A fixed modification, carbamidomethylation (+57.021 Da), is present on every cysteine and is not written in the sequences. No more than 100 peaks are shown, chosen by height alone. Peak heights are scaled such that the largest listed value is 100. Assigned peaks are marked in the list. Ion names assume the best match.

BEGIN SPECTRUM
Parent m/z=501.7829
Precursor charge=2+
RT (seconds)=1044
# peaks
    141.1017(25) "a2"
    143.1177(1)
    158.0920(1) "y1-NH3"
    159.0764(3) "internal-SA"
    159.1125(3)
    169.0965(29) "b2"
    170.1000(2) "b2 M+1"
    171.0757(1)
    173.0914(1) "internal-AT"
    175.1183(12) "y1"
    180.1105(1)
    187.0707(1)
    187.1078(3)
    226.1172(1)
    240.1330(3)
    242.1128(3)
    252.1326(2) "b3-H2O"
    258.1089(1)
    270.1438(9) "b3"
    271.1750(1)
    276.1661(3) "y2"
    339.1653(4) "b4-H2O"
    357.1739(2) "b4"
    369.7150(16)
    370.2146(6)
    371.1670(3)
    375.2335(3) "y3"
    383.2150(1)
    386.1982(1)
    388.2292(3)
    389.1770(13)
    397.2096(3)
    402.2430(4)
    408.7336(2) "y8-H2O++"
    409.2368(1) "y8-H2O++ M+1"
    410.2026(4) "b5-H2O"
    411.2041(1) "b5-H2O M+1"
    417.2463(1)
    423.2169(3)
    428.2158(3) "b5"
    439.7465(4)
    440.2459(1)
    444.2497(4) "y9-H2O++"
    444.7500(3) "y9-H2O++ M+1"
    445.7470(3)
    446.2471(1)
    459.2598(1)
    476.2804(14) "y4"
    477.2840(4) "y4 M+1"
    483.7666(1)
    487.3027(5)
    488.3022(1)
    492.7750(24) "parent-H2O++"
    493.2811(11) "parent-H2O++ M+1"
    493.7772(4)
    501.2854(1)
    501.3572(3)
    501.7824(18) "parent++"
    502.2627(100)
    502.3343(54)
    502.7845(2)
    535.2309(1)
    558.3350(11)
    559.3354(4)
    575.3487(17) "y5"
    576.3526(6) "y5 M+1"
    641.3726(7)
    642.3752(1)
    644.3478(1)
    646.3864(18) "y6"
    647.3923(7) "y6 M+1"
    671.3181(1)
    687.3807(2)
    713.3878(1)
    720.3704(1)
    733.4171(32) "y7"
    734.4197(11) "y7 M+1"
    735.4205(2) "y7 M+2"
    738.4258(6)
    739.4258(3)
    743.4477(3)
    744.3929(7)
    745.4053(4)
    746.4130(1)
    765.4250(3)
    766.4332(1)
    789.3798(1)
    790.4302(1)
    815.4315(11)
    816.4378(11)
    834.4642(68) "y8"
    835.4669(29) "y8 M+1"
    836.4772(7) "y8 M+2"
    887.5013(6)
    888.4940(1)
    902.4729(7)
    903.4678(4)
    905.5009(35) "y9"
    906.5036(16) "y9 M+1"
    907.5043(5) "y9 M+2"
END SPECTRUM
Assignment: PATSAVTVTR
Confidence in the match: 0.99
Mods: none; Formula: C42H75N13O15; Precursor mass error: +0.7 ppm; Backbone bonds with an ion: 9 of 9; Organism: Homo sapiens; Observed mass: 1001.551 Da

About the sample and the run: Organism of origin: Homo sapiens. Conditions of this sample: run type: fraction series; strain: Jurkat; material: cell lysate; extract: ubiquitinated peptides (COFRADIC enrichment); method: Q Exactive. Fragmentation was done with HCD.